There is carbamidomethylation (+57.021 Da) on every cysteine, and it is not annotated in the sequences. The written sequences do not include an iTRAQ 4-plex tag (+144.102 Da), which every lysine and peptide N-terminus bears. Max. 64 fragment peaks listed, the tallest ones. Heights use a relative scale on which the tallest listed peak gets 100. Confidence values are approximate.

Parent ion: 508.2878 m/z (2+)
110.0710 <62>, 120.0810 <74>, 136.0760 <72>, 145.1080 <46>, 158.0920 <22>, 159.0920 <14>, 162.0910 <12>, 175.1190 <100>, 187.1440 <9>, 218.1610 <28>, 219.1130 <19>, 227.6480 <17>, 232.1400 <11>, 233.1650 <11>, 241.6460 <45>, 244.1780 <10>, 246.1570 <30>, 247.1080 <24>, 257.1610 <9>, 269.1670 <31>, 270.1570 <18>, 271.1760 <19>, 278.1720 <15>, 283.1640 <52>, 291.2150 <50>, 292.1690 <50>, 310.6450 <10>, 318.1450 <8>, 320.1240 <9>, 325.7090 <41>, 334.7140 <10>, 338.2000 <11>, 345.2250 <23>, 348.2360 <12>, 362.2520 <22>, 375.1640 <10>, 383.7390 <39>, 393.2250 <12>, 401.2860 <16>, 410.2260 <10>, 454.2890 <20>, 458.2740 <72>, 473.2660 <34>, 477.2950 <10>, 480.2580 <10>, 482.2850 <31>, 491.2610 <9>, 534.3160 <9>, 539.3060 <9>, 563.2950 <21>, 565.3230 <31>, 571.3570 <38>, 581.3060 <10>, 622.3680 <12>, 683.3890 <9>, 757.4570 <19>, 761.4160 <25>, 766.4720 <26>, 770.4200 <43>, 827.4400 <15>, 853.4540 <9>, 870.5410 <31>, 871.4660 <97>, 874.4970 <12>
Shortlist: {"TSFTFLR": 0.98}
Molecular formula: C45[13C]3H74N11[15N]O12
Theoretical neutral mass: 1014.5620 Da
Matched intensity: 24%
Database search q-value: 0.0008
Protein match: [Pyruvate dehydrogenase (acetyl-transferring)] kinase isozyme 2, mitochondrial (Pdk2, Q9JK42)
Residues: 48-54
Species: Mus musculus
Order not fixed by the main ion series: F5-L6
Assigned peaks: 175.1190: y1 +R, 683.3890: y5, 770.4200: y6 +S, 246.1570: b1 +T, 480.2580: b3 +SF, 581.3060: b4 +T, 158.0920: y1-NH3, 271.1760: y2-NH3, 563.2950: b4-H2O, 218.1610: a1, 120.0810: imm F, 145.1080: whole tag

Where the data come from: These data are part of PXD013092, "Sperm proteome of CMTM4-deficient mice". organism=Mus musculus. Experimental condition: material: sperm; itraq mix: Cmtm4 knockout and wild type. enzyme=trypsin. The peptides were measured on Q Exactive.